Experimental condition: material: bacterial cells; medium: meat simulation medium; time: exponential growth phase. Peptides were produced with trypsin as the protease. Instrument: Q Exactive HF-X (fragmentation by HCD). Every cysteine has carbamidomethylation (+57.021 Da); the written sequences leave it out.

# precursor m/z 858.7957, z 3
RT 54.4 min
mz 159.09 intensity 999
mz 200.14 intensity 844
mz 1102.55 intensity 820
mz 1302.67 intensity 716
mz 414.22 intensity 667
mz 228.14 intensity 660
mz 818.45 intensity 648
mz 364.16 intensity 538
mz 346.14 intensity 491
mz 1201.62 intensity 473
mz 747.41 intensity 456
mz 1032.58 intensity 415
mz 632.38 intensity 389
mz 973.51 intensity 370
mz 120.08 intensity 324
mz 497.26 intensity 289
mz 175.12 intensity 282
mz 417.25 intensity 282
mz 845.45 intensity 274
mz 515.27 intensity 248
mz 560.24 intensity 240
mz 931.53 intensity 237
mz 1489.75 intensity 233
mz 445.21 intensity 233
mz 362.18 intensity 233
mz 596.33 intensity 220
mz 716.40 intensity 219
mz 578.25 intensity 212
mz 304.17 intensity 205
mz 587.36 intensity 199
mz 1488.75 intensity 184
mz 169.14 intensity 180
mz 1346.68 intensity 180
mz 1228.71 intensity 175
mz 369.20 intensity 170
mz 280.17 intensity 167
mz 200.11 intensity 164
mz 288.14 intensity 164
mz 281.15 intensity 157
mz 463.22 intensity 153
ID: AQQEGLFDKEISPVTLADGTVVTR
P(correct): 90%
Modified residues: none; Theoretical neutral mass: 2573.3337 Da; Precursor error: +12.3 ppm; Intensity explained: 23%; Cleavages seen: 8 of 23; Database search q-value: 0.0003; From protein: acetyl-CoA C-acetyltransferase (mevB, A0A1D2KQ86); Residues: 188-211; Neutral mass: 2573.365 Da; Order not fixed by the main ion series: A1-Q2, Q3-S12, P13-V14, G19-T23
Fragment ions:
y8: 818.45
y7: 747.41
y10: 1032.58
y6: 632.38
imm F: 120.08
y1: 175.12
y9: 931.53
b12: 1346.68
y12: 1228.71
b2: 200.11
Likely co-fragmented peptide: NLWTVEQEEAVIER, charge 2, m/z 858.45; its peaks: b2 228.14, y2 304.17, b3 414.22, y3 417.25, b4 515.27, y5 587.36, y6 716.40, y7 845.45, y8 973.51, y9 1102.55, y10 1201.62, y11 1302.67, y12 1488.75